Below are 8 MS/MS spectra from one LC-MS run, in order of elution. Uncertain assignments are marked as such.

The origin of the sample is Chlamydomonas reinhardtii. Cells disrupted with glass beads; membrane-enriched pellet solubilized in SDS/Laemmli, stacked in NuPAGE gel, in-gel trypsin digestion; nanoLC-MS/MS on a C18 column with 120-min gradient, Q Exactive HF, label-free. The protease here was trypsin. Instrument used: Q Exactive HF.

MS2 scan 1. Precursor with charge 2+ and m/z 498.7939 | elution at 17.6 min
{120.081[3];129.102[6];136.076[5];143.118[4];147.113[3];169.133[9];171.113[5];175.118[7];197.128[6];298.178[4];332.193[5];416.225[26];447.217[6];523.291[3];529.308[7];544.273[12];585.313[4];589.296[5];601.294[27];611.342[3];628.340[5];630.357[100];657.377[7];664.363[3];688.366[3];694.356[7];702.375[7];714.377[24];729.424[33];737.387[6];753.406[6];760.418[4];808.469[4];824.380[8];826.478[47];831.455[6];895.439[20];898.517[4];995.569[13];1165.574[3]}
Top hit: VAPVTLPSGR
Confidence: 0.99
Modified residues: none | Calculated mass: 995.5764 Da | Cleavages seen: 6 of 9 | Taxon: Chlamydomonas reinhardtii | Residues whose order the peaks leave open: V1-A2, P7-G9
Marked peaks: y6 630.36 | y8 826.48 | y7 729.42 | y4 416.23 | int PV-CO 169.13 | y5 529.31 | y1 175.12 | int PV 197.13 | b2 171.11 | y8-H2O 808.47 | int PVT 298.18 | a2 143.12

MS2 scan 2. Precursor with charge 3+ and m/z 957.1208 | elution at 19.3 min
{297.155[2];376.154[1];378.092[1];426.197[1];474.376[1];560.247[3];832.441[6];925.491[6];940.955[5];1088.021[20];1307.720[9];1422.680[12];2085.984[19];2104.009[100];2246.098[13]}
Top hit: STSGSGFAAPGAAEQQDSTTSVSKEELAR
Confidence: 0.60
Marked peaks: y20 2104.01 | y21²⁺ 1088.02 | y20-H2O 2085.98 | y22 2246.10 | y13 1422.68 | y7 832.44 | int AAPG 297.16 | int PGAAE 426.20

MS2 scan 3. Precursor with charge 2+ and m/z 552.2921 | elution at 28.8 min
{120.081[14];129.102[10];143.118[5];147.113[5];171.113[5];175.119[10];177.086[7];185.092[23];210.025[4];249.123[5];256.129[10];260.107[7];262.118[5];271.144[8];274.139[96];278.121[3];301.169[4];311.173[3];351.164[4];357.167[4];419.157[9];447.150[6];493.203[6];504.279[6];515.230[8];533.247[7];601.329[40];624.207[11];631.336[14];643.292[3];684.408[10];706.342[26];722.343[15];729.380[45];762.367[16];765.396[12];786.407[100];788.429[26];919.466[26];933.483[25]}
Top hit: GLFGGAPTVER
Confidence: 0.90
Modified residues: none | Calculated mass: 1102.5771 Da | Cleavages seen: 6 of 10 | Taxon: Chlamydomonas reinhardtii | Residues whose order the peaks leave open: G1-L2, G5-A6, T8-E10
Marked peaks: y8 786.41 | y7 729.38 | y5 601.33 | y9 933.48 | imm. F 120.08 | y1 175.12 | y4 504.28 | a2 143.12 | b2 171.11 | int FGG 262.12 | y5²⁺ 301.17

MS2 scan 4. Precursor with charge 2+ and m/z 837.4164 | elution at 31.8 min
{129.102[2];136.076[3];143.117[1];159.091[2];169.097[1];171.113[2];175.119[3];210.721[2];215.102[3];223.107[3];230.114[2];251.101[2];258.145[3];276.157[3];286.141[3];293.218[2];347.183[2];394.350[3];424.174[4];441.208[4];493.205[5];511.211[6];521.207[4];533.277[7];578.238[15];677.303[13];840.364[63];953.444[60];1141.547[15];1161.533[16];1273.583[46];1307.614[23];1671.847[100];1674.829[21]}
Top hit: AVTQLHQTFDWAEK
Confidence: 0.90
Modified residues: none | Calculated mass: 1672.8209 Da | Cleavages seen: 4 of 13 | Taxon: Chlamydomonas reinhardtii | Residues whose order the peaks leave open: A1-V2, T3-L5, H6-D10, W11-A12, E13-K14
Marked peaks: y9 1161.53 | b10 1141.55 | y4 533.28 | y2-H2O 258.15 | y2 276.16 | y1-H2O 129.10 | b2 171.11 | imm. W 159.09 | a2 143.12

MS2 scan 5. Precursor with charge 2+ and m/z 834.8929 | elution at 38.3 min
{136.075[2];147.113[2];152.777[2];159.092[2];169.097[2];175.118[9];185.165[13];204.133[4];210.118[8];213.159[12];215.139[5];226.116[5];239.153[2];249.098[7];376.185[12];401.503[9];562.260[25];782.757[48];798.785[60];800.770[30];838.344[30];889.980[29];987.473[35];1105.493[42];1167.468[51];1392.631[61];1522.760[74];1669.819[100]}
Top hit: VLTSTSEIEM[Oxidation]WGDGK
Confidence: 0.90
Modified residues: oxidation on M10 | Calculated mass: 1667.7713 Da | Cleavages seen: 6 of 14 | Taxon: Chlamydomonas reinhardtii | Residues whose order the peaks leave open: V1-L2, T3-I8, E9-M10, G12-D13
Marked peaks: y13-CH4SO 1392.63 | y7 838.34 | y5 562.26 | a2 185.17 | y4 376.19 | b2 213.16 | y2 204.13 | imm. W 159.09 | y1 147.11

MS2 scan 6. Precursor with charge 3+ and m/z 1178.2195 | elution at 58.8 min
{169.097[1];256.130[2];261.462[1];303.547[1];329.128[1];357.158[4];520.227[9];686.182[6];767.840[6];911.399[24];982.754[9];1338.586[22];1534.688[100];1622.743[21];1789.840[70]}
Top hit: VVLSSAAQC[Carbamidomethyl]PAAQATC[Carbamidomethyl]GAPASPVC[Carbamidomethyl]PAVYLDC[Carbamidomethyl]QGR
Confidence: 0.60
Marked peaks: y16 1789.84 | y7 911.40 | y11 1338.59 | y4 520.23 | int PVC[Carbamidomethyl] 357.16 | int PAS 256.13 | int C[Carbamidomethyl]PA 329.13 | int PA 169.10

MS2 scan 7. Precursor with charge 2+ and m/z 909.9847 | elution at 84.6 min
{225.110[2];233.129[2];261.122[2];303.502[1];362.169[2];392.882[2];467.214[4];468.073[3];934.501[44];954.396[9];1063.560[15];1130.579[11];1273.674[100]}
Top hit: LAPYTPIEPFEVLSSR
Confidence: 0.60
Marked peaks: y11 1273.67 | y8 934.50 | y9 1063.56 | int PYT 362.17 | int PY 261.12 | int PY-CO 233.13

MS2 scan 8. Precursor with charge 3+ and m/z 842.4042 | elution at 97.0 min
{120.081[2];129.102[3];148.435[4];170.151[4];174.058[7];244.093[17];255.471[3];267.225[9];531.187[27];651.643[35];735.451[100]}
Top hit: [Acetyl]-MDQNVFALLGDDENADPHVLAAK
Confidence: 0.60
Marked peaks: y7 735.45 | b4 531.19 | int DQ 244.09 | b1 174.06 | y1-H2O 129.10 | imm. F 120.08